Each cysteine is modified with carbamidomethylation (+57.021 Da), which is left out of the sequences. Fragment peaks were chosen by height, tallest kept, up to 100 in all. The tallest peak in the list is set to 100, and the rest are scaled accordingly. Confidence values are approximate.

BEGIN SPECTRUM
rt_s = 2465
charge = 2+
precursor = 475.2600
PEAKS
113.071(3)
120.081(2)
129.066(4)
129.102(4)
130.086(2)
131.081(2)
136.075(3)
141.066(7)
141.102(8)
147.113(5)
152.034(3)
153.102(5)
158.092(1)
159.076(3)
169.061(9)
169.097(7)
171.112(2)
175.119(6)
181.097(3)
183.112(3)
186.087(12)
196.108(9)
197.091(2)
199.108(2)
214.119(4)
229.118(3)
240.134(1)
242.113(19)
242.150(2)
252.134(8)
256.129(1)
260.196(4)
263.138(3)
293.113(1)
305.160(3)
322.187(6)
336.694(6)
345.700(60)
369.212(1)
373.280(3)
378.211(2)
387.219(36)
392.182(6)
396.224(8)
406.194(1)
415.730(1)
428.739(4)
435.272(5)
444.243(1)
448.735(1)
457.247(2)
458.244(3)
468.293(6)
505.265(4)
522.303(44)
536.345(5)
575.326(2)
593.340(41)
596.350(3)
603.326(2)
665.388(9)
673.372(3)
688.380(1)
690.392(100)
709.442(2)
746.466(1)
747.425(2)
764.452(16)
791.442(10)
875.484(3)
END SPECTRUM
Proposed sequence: GTTPASIFR
Match confidence: almost certain
Other possibilities: -
Mass error: +2.7 ppm; Bonds covered: 7 of 8; Organism: Homo sapiens; Observed mass: 948.505 Da
Peak labels: [(175.119, "y1+ +R"), (322.187, "y2+ +F"), (435.272, "y3+ +I"), (522.303, "y4+ +S"), (593.340, "y5+ +A"), (690.392, "y6+ +P"), (345.700, "y6++"), (791.442, "y7+ +T"), (396.224, "y7++"), (159.076, "b2+ +GT"), (158.092, "y1-NH3+"), (305.160, "y2-NH3+"), (575.326, "y5-H2O+"), (673.372, "y6-NH3+"), (336.694, "y6-H2O++"), (387.219, "y7-H2O++"), (141.066, "b2-H2O+"), (242.113, "b3-H2O+"), (131.081, "a2+"), (141.102, "int PA-CO"), (169.097, "int PA"), (171.112, "int TP-CO"), (181.097, "int TP-H2O"), (199.108, "int TP"), (256.129, "int PAS"), (369.212, "int PASI"), (120.081, "F immonium")]

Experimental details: The origin of the sample is Homo sapiens. The fragments were produced by HCD.